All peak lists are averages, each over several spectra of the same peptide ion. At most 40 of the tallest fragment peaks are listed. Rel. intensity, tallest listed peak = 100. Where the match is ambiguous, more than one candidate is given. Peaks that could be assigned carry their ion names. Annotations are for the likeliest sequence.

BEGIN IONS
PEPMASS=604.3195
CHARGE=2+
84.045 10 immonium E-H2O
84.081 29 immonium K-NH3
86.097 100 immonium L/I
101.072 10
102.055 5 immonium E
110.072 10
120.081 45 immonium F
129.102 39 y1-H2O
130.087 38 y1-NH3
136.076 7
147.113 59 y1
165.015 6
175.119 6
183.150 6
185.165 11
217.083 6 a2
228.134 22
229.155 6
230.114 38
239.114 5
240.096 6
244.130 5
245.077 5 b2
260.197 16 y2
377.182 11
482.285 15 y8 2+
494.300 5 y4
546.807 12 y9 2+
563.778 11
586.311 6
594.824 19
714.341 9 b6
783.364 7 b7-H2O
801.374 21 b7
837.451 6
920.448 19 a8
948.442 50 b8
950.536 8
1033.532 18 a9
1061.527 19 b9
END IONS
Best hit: DEARLESFIK 0.99
Elemental formula: C53H86N14O18; Cleavages seen: 6 of 9; Source protein: Co-chaperone protein HscB (hscB, P0A6L9)

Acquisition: The biological source of the sample is Escherichia coli. How were the ions fragmented? By HCD.